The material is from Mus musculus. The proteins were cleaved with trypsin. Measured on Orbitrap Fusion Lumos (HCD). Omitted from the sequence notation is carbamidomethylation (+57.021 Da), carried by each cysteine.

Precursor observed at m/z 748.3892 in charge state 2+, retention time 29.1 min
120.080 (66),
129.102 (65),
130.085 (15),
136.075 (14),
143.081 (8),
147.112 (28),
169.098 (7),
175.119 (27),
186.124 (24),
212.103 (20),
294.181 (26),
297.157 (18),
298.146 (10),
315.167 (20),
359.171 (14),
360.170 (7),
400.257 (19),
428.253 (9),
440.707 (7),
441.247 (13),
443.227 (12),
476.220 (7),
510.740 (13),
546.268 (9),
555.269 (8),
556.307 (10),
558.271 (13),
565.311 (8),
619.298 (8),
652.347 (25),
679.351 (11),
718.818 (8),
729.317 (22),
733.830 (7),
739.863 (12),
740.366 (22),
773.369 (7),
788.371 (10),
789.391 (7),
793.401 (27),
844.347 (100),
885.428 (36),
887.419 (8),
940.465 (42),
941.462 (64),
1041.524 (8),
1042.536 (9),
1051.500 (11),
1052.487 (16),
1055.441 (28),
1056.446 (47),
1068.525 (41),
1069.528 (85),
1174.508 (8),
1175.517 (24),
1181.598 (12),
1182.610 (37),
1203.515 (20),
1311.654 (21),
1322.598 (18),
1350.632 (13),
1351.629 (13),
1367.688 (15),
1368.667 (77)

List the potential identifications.
KGEIQFNNYQVR
Confidence in the match: 0.99
Competing matches: none close

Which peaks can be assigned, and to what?
immonium F (120.080); immonium Y (136.075); b2-NH3 (169.098); y1 (175.119); b2 (186.124); b3-H2O (297.157); b3-NH3 (298.146); b3 (315.167); a4 (400.257); b4 (428.253); b5 (556.307); y4 (565.311); y5 (679.351); prec-NH3++ (739.863); y6 (793.401); y7 (940.465); y8-NH3 (1051.500); y8 (1068.525); y9 (1181.598); y11-NH3 (1350.632); y11-NH3 isotope (1351.629); y11 (1367.688)

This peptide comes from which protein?
ATP-binding cassette sub-family C member 2 (Abcc2, Q8VI47), residues 1295 to 1306; the same sequence is also encoded elsewhere (other genes: 1).